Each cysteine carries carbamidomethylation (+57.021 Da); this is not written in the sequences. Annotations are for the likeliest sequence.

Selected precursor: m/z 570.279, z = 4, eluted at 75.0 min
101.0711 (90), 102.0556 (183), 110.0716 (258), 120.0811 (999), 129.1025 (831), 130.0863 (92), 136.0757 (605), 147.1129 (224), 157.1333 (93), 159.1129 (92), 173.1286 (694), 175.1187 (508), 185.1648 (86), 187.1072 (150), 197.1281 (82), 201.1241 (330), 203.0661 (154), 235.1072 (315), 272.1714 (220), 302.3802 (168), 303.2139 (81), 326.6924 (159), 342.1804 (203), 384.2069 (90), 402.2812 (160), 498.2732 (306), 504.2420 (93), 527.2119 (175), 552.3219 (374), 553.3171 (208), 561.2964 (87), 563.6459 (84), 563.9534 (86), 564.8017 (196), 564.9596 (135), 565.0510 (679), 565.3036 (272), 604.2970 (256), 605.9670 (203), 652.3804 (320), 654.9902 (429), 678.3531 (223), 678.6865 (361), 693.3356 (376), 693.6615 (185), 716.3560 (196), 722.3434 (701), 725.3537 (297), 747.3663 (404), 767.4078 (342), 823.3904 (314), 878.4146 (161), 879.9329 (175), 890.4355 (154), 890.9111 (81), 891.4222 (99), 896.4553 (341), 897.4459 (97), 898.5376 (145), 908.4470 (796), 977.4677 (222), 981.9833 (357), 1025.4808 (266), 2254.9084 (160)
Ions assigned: 175.1187 y1 +R; 303.2139 y2 +K; 402.2812 y3 +V; 652.3804 y5 +SY; 326.6924 y5²⁺; 767.4078 y6 +D; 384.2069 y6²⁺; 896.4553 y7 +E; 1025.4808 y8 +E; 823.3904 y13²⁺; 879.9329 y14²⁺ +L; 908.4470 y15²⁺ +G; 605.9670 y15³⁺; 981.9833 y16²⁺ +F; 654.9902 y16³⁺; 693.3356 y17³⁺ +D; 722.3434 y18³⁺ +S; 201.1241 b2 +IS; 504.2420 y8-H2O²⁺; 173.1286 a2; 203.0661 internal-SD; 102.0556 immonium E; 120.0811 immonium F; 136.0757 immonium Y
Proposed peptides:
1. ISDFGLSRDVYEEDSYVKR (0.99)
Modifications: none; Formula: C100H152N26O35; Calculated mass: 2277.0913 Da; Bond coverage: 13 of 18; Source protein: Proto-oncogene tyrosine-protein kinase receptor Ret (RET, P07949); Location: 890-908; Organism: Homo sapiens; Measured neutral mass: 2277.087 Da

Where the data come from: Organism of origin: Homo sapiens. Proteins were proteolysed with trypsin. Tandem mass spectra were obtained by HCD.